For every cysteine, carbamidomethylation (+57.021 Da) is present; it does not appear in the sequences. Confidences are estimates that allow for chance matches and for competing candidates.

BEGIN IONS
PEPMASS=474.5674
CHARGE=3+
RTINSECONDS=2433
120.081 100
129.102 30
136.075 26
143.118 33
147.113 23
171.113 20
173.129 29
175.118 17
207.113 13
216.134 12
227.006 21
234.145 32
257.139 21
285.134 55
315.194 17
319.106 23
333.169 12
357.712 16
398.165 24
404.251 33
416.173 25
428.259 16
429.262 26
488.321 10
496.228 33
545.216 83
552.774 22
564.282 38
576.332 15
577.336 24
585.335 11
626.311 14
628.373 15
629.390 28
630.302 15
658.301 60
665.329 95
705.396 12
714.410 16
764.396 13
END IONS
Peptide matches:
1. HFMELVTCGLSK, probability 0.99
PTMs: only the fixed ones; Mass error: -2.8 ppm; Intensity explained: 66%; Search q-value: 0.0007; Protein match: Small ribosomal subunit protein mS31 (MRPS31, Q92665); Protein positions: 349-360; Protein's organism: Homo sapiens; Neutral mass: 1420.680 Da; Residues the ladder does not order: H1-F2, G9-L10
Ion assignments: 147.113 = y(1), 234.145 = y(2), 404.251 = y(4), 564.282 = y(5), 665.329 = y(6), 333.169 = y(6)²⁺, 764.396 = y(7), 285.134 = b(2), 416.173 = b(3), 545.216 = b(4), 658.301 = b(5), 129.102 = y(1)-H2O, 216.134 = y(2)-H2O, 398.165 = b(3)-H2O, 257.139 = a(2), 630.302 = a(5), 143.118 = int. GL-CO, 171.113 = int. GL, 319.106 = int. TCG, 120.081 = F immonium

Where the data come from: Species: Homo sapiens. Proteolysis was carried out with trypsin. The spectra come from Orbitrap Exploris 480, and fragmentation was by HCD.